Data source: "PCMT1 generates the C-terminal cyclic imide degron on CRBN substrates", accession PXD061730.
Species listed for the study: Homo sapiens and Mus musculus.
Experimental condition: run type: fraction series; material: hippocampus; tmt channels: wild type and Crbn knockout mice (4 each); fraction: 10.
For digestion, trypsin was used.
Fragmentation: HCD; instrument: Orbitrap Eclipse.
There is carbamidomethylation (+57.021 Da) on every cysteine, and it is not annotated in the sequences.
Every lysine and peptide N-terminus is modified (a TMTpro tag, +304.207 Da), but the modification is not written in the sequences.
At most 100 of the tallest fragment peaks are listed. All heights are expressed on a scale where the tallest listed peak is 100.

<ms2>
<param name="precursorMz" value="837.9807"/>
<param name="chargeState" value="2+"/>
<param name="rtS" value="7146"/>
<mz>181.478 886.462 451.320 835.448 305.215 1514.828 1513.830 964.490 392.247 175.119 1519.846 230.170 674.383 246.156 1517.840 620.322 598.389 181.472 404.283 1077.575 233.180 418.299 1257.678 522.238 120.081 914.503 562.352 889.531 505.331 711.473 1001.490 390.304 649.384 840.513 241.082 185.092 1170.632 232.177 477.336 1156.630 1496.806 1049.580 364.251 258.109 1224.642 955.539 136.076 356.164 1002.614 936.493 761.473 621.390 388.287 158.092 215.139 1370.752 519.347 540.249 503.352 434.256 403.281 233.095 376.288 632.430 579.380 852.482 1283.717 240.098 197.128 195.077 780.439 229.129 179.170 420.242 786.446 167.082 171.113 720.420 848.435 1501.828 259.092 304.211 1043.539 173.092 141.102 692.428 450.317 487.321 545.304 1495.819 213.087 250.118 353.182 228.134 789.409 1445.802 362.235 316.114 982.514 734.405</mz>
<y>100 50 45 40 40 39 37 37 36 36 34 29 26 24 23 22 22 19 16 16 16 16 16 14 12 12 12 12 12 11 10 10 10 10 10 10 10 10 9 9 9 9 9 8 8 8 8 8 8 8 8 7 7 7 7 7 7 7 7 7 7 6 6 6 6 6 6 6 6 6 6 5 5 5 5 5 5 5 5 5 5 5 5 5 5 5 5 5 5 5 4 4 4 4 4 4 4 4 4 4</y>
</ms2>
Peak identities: 451.320 = y1 +K, 598.389 = y2 +F, 711.473 = y3 +L, 840.513 = y4 +E, 955.539 = y5 +D, 1170.632 = y8 +GSA, 1283.717 = y9 +L, 392.247 = b1 +S, 505.331 = b2 +L, 562.352 = b3 +G, 649.384 = b4 +S, 720.420 = b5 +A, 835.448 = b6 +D, 964.490 = b7 +E, 1077.575 = b8 +L, 1224.642 = b9 +F, 487.321 = b2-H2O, 364.251 = a1, 477.336 = a2, 621.390 = a4, 692.428 = a5, 936.493 = a7, 1049.580 = a8, 316.114 = internal ADE, 120.081 = F immonium, 305.215 = cleaved tag
Best hit: SLGSADELFK (0.99)
Modified residues: only the fixed ones
Formula: C63[13C]14H125N13[15N]4O23
Mass error: -1.0 ppm
Matched intensity: 31%
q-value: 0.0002
Observed mass: 1673.947 Da
Order not fixed by the main ion series: none